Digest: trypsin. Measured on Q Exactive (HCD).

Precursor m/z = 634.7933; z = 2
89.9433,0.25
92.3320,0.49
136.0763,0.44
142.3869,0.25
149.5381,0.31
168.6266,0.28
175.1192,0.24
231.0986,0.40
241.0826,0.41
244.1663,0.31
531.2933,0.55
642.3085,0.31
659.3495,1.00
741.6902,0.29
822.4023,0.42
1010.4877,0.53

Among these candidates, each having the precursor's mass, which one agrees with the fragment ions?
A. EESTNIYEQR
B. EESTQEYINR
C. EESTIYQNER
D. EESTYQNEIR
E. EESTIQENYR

D.

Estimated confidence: 99%
Peaks accounted for: 136.0763 [imm. Y]; 175.1192 [y_1]; 231.0986 [a_2]; 241.0826 [b_2-H2O]; 531.2933 [y_4]; 642.3085 [y_5-NH3]; 659.3495 [y_5]; 822.4023 [y_6]; 1010.4877 [y_8]